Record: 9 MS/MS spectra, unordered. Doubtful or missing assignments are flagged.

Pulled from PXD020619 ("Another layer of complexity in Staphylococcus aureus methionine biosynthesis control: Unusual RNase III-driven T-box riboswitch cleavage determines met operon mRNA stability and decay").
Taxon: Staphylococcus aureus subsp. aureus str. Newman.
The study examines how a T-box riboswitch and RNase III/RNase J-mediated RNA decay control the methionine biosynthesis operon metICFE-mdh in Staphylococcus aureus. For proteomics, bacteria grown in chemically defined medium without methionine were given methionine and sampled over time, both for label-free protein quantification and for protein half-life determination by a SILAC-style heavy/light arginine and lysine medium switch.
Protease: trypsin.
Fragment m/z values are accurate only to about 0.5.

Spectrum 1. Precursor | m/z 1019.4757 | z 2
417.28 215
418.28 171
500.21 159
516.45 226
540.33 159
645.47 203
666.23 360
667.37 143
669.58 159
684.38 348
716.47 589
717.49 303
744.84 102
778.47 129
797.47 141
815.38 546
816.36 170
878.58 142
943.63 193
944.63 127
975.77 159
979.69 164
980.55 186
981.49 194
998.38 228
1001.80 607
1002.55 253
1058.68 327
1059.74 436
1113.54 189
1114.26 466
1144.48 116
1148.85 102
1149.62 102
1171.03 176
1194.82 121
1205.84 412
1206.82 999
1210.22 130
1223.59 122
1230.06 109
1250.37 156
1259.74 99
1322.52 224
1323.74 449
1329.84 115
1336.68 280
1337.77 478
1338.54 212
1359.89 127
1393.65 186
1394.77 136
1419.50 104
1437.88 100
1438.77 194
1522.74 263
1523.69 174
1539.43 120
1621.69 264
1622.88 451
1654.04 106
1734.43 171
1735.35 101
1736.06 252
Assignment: (+57.02)-PTEDTTMFDQVAEVIER
Chance of being right: 75%
Not ruled out: none found
What each peak is: {"y3": 417.28, "y4": 516.45, "y5": 645.47, "y6": 716.47, "y8": 943.63, "y9": 1058.68, "y10": 1205.84, "y11": 1336.68, "y12": 1437.88, "y14": 1654.04, "b4": 500.21, "b8": 980.55, "b10": 1223.59, "b11": 1322.52, "b12": 1393.65, "b13": 1522.74, "b14": 1621.69, "y7-H2O": 797.47, "b6-H2O": 684.38, "y7 or b7-H2O": 815.38, "y6+i": 717.49, "y8+i": 944.63, "b12+i": 1394.77, "b13+i": 1523.69}

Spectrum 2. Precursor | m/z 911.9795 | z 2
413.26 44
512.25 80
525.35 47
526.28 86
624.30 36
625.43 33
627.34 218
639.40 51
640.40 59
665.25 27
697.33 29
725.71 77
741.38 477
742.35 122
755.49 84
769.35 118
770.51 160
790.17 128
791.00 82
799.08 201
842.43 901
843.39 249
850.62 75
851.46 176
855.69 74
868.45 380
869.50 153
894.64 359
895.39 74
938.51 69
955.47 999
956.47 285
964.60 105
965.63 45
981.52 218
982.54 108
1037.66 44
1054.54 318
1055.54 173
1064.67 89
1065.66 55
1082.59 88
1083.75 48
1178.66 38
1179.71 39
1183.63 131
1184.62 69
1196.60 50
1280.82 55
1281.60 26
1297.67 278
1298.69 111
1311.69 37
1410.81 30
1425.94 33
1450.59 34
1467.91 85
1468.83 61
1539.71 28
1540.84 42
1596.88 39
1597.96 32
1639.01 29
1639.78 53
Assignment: IIEGLNEVLTNDNNVR(+10.01)
Chance of being right: 99%
Not ruled out: none found
Modified residues: a heavy SILAC label on R16; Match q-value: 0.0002; Source protein: Probable endonuclease 4 (nfo, A6QHA0)
What each peak is: {"y4": 512.25, "y5": 627.34, "y6": 741.38, "y7": 842.43, "y8": 955.47, "y9": 1054.54, "y10": 1183.63, "y11": 1297.67, "y12": 1410.81, "y13": 1467.91, "y14": 1596.88, "y14²⁺": 799.08, "b4": 413.26, "b5": 526.28, "b6": 640.40, "b7": 769.35, "b8": 868.45, "b9": 981.52, "b10": 1082.59, "b11": 1196.60, "b12": 1311.69, "b14": 1539.71, "y8-NH3": 938.51, "b8-NH3": 851.46, "b9-NH3": 964.60, "b10-H2O": 1064.67, "b11-H2O": 1178.66, "b11-NH3": 1179.71, "y6+i": 742.35, "y7+i": 843.39, "b8+i": 869.50, "y8+i": 956.47, "b9-NH3+i": 965.63, "b9+i": 982.54, "y9+i": 1055.54, "b10+i": 1083.75, "y10+i": 1184.62, "y11+i": 1298.69, "y13+i": 1468.83, "y14+i": 1597.96}

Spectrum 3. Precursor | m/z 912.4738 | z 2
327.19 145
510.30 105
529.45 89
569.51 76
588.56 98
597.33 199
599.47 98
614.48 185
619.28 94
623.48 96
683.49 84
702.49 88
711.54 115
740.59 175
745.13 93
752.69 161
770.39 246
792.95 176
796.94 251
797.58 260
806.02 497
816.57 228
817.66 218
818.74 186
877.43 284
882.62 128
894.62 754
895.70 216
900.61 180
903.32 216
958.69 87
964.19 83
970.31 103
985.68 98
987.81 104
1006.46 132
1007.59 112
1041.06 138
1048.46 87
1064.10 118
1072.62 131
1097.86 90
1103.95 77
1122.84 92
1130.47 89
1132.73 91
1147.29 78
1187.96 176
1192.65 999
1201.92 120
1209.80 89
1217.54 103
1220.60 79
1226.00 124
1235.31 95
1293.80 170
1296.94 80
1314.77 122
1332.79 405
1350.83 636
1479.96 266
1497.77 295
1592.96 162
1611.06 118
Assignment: (+57.02)-GVLFGTPTELEIEFSK
Chance of being right: 70%
Not ruled out: none found
What each peak is: {"y4": 510.30, "y5": 623.48, "y6": 752.69, "y10": 1192.65, "y11": 1293.80, "y12": 1350.83, "y13": 1497.77, "y14": 1611.06, "y14²⁺": 806.02, "b3": 327.19, "b10": 1072.62, "b11": 1201.92, "b12": 1314.77, "y12-H2O": 1332.79, "y14-H2O": 1592.96, "b6-H2O": 614.48, "b7-H2O": 711.54, "b12-H2O": 1296.94}

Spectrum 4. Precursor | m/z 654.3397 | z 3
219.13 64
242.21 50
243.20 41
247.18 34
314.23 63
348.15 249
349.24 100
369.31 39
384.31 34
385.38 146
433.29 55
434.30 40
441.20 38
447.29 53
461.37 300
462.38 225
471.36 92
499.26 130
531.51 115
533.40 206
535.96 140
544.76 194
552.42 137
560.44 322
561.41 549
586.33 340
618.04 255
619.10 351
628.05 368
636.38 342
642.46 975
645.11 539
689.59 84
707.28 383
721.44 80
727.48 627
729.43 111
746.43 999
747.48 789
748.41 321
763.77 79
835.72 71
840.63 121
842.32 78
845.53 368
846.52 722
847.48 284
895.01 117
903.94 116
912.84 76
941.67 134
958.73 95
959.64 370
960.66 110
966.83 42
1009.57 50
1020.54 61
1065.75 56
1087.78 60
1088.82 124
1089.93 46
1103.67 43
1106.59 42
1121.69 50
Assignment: K(+8.01)IDNDLPSETLNDETIK(+8.01)
Chance of being right: 99%
Not ruled out: none found
Modified residues: a heavy SILAC label on K1 and a heavy SILAC label on K17; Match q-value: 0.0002; Source protein: Putative acetyltransferase SAV2555 (SAV2555, Q7A2K9)
What each peak is: {"y3": 369.31, "y6": 727.48, "y7": 840.63, "y8": 941.67, "y8²⁺": 471.36, "y9²⁺": 535.96, "y11²⁺": 628.05, "y16²⁺": 912.84, "b6": 707.28, "b9": 1020.54, "b10": 1121.69, "b10²⁺": 561.41, "b11²⁺": 618.04, "b3-NH3": 348.15, "b10-H2O²⁺": 552.42, "b16-H2O²⁺": 895.01, "b16²⁺ or y16-H2O²⁺": 903.94}

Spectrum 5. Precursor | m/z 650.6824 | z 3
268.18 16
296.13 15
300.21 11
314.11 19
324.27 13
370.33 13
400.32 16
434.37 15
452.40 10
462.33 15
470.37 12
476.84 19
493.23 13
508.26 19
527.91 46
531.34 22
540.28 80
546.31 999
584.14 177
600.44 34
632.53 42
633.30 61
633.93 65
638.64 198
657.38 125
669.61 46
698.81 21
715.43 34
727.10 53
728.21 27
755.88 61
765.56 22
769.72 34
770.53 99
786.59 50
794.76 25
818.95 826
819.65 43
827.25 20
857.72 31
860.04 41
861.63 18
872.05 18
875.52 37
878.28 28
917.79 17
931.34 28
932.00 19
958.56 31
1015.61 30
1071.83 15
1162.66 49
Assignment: EALPSDAVIHFIGSLQSR(+10.01)
Chance of being right: 99%
Not ruled out: none found
Modified residues: a heavy SILAC label on R18; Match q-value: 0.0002; Source protein: Pyridoxal phosphate homeostasis protein (NWMN_1098, A0A0H3K8A7)
What each peak is: {"y5": 600.44, "y6": 657.38, "y7": 770.53, "y9²⁺": 527.91, "y11²⁺": 633.93, "y12²⁺": 669.61, "y13²⁺": 727.10, "y15²⁺": 818.95, "y15³⁺": 546.31, "y16²⁺": 875.52, "b8-H2O": 765.56, "b10-H2O": 1015.61, "b11-H2O": 1162.66, "b12-H2O²⁺": 638.64, "y16³⁺ or y10²⁺": 584.14}

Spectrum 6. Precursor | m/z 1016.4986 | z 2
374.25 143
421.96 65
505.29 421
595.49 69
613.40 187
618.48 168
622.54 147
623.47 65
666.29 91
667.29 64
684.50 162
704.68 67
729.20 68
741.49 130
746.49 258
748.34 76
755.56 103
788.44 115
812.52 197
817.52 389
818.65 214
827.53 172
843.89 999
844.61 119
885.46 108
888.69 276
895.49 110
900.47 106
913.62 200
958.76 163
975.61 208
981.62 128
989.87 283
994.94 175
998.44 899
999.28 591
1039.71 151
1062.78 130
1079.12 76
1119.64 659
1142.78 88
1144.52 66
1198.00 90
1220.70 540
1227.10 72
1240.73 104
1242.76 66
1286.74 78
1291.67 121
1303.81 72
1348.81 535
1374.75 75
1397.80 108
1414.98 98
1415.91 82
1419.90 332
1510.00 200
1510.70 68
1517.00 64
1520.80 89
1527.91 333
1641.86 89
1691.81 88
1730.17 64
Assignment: (+26.02)-LSNGNTAGATGSSAAQIMAQR
Chance of being right: 65%
Not ruled out: none found
What each peak is: {"y3": 374.25, "y4": 505.29, "y5": 618.48, "y6": 746.49, "y7": 817.52, "y8": 888.69, "y9": 975.61, "y10": 1062.78, "y11": 1119.64, "y12": 1220.70, "y13": 1291.67, "y14": 1348.81, "y15": 1419.90, "y16": 1520.80, "y18": 1691.81, "b6": 613.40, "b7": 684.50, "b8": 741.49, "b9": 812.52, "b10": 913.62, "b13": 1144.52, "b15": 1286.74, "b17": 1527.91, "b6-H2O": 595.49, "b10-H2O": 895.49, "b16-NH3": 1397.80, "b17-NH3": 1510.70, "b18-NH3": 1641.86, "y7+i": 818.65}

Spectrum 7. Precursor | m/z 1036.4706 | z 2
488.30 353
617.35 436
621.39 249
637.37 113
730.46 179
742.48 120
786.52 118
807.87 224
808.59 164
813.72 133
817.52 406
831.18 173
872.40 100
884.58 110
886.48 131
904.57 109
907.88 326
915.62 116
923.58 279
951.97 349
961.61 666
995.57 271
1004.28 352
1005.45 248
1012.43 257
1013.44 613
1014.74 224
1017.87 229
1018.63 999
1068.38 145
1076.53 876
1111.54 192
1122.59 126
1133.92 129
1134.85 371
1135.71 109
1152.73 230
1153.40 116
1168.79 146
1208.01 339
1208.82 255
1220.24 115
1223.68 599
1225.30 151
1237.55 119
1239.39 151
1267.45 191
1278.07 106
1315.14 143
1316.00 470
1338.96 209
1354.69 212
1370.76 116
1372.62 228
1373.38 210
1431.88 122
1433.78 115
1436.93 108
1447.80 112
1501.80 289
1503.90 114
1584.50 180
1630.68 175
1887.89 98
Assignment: VLDNEMM(+15.99)FDGSSIEGFVR(+10.01)
Chance of being right: 55%
Not ruled out: VLDNEM(+15.99)MFDGSSIEGFVR(+10.01), probability 45%
The doubt is over which residue is modified.
What each peak is, taking the likeliest candidate: {"y4": 488.30, "y5": 617.35, "y6": 730.46, "y7": 817.52, "y8": 904.57, "y9": 961.61, "y10": 1076.53, "y11": 1223.68, "y12": 1370.76, "y13": 1501.80, "y14": 1630.68, "b9": 1111.54, "b17": 1887.89, "y8-H2O": 886.48, "b11-H2O": 1237.55}

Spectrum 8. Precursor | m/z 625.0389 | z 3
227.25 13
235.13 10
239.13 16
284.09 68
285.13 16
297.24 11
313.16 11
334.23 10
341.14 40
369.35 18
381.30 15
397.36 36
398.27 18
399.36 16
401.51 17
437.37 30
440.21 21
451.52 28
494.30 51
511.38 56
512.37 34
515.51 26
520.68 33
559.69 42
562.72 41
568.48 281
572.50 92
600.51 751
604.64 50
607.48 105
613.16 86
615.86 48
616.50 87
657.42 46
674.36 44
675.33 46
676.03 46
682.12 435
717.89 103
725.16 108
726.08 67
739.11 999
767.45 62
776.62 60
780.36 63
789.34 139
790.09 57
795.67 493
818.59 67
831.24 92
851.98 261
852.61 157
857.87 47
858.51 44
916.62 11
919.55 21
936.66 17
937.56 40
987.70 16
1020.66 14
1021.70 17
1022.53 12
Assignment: AVLLNYPTNPTGVVLK(+8.01)R(+10.01)
Chance of being right: 90%
Not ruled out: none found
Modified residues: a heavy SILAC label on K16 and a heavy SILAC label on R17; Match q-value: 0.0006; Source protein: Aminotransferase (NWMN_0919, A0A0H3K7A7)
What each peak is: {"y11²⁺": 600.51, "y12²⁺": 682.12, "y13²⁺": 739.11, "y14²⁺": 795.67, "y15²⁺": 851.98, "y15³⁺": 568.48, "b3": 284.09, "b4": 397.36, "b5": 511.38, "b6": 674.36}

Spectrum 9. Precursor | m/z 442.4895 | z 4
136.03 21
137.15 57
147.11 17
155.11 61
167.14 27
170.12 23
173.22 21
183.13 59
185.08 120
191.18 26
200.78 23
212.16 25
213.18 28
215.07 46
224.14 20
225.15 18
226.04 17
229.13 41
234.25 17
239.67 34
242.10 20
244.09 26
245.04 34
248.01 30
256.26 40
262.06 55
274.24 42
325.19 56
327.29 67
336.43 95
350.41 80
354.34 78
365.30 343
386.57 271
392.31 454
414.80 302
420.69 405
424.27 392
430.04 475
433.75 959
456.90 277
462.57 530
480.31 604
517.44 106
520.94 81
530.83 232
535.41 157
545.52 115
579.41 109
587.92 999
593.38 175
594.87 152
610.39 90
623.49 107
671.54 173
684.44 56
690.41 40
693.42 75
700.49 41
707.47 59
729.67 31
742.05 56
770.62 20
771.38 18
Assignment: SK(+8.01)TQHEVNQNIDPLK(+8.01)
Chance of being right: 99%
Not ruled out: none found
Modified residues: a heavy SILAC label on K2 and a heavy SILAC label on K15; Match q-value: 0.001; Source protein: Acetolactate synthase (ilvB, A0A0H3K9N7)
What each peak is: {"y1": 155.11, "y3": 365.30, "y4": 480.31, "y5": 593.38, "y6": 707.47, "b2": 224.14, "b3": 325.19, "b9²⁺": 530.83, "b10²⁺": 587.92, "b10³⁺": 392.31, "b11³⁺": 430.04, "y1-H2O": 137.15, "y6-NH3": 690.41}